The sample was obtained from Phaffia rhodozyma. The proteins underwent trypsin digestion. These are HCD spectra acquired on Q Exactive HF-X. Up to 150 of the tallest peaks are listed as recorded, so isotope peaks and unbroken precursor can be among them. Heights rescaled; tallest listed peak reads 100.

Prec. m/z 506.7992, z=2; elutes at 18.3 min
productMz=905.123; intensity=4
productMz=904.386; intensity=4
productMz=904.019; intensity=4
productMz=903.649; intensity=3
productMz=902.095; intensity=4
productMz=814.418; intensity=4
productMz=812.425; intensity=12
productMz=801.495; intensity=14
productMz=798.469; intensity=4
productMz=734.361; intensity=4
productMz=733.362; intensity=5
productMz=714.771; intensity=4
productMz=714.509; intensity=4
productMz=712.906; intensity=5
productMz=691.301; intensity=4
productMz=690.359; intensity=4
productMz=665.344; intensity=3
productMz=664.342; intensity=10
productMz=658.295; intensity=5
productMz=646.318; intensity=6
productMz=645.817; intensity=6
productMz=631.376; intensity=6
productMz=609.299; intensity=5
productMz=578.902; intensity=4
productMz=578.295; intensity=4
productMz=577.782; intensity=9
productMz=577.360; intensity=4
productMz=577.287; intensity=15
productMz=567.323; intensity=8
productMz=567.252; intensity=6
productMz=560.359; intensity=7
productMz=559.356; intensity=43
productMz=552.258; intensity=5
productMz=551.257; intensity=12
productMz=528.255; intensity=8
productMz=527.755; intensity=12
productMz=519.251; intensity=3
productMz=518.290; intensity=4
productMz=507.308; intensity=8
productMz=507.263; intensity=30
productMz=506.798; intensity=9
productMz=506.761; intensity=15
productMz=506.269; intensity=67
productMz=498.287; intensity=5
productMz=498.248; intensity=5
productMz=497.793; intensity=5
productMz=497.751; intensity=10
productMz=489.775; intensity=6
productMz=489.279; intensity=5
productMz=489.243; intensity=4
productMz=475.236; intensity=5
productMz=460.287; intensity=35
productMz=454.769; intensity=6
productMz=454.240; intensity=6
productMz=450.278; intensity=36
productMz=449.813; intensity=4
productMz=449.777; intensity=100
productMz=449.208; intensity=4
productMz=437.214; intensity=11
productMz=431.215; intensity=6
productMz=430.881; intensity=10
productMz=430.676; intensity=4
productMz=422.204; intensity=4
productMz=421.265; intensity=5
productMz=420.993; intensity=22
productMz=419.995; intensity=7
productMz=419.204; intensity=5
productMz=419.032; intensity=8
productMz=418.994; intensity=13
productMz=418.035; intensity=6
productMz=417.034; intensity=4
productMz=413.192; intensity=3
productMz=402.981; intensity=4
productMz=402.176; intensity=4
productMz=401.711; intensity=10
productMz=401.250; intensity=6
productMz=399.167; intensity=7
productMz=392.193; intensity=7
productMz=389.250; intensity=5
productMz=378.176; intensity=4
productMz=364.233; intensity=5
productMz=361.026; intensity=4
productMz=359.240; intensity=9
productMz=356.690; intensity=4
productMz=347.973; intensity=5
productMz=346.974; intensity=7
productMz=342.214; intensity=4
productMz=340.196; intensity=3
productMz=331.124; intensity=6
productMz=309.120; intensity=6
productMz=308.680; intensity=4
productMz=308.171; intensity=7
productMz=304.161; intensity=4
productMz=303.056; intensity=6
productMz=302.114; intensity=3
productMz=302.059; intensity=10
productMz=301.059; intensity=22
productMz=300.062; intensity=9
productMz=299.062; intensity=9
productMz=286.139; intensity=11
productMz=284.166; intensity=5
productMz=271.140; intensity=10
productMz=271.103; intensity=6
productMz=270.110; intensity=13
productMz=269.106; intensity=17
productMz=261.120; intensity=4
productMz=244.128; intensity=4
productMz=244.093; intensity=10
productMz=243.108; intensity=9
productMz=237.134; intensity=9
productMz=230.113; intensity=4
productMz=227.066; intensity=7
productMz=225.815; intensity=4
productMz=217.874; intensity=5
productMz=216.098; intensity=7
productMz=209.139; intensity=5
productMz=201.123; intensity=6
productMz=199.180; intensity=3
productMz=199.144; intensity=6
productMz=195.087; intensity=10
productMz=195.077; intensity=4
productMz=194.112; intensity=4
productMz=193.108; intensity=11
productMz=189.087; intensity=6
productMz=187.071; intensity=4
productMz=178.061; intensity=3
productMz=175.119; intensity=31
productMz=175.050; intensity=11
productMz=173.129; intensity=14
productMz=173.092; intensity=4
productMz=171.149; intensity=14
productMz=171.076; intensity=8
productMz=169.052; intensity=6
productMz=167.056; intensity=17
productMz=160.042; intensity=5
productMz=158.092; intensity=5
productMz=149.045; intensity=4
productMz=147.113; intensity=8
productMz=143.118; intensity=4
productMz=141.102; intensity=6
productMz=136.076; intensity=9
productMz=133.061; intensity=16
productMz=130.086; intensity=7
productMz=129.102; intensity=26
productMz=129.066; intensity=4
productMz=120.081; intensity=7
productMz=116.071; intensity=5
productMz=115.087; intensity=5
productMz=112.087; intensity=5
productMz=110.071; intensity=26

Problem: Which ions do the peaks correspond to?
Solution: 175.119 y1 +R, 359.240 y3 +AL, 460.287 y4 +T, 559.356 y5 +V, 801.495 y6 +K(+114.04), 401.250 y6++, 449.777 y7++ +P, 454.240 b3 +NPK(+114.04), 158.092 y1-NH3, 342.214 y3-NH3, 195.077 b2-NH3, 437.214 b3-NH3, 497.793 precursor-H2O++, 498.287 precursor-NH3++, 506.798 precursor++, 112.087 imm(R-NH3), 450.278 y7++ M+1, 560.359 y5 M+1

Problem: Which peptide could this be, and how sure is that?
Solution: NPK(+114.04)VTALR, probability 99%

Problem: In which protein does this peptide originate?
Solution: DUF3533 domain-containing protein (A0A0F7SLD2), residues 27 to 34.